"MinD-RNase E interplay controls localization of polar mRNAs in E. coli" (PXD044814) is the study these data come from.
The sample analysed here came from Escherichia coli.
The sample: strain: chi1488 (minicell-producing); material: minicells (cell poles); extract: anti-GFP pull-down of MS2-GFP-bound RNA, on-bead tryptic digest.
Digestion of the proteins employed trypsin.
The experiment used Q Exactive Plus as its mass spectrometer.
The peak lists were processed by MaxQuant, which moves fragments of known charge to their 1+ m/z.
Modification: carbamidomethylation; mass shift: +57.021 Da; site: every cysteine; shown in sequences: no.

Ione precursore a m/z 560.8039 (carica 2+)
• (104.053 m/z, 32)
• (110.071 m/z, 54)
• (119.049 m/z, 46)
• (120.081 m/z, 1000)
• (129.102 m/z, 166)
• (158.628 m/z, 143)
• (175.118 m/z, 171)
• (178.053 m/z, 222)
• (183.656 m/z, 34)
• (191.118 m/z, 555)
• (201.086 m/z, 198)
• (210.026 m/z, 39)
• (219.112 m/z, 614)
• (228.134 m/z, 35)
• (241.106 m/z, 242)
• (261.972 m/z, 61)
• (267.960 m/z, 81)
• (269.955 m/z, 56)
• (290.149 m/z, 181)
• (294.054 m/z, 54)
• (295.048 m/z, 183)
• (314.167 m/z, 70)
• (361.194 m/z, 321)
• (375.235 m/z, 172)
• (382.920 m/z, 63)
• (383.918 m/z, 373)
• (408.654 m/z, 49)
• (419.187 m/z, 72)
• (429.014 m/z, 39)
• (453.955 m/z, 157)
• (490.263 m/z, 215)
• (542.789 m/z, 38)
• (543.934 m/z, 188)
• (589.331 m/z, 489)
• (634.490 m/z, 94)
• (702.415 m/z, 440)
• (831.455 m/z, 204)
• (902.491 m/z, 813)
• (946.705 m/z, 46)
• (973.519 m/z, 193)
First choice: FAAEIVDISR, 99%
PTMs: none | Calculated mass: 1119.5924 Da | Order not fixed by the main ion series: I8-S9
Peaks accounted for: 120.081 = immonium F, 902.491 = y8, 219.112 = b2, 191.118 = a2, 589.331 = y5, 702.415 = y6, 490.263 = y4, 831.455 = y7, 201.086 = internal AE, 973.519 = y9, 290.149 = b3, 375.235 = y3, 175.118 = y1, 419.187 = b4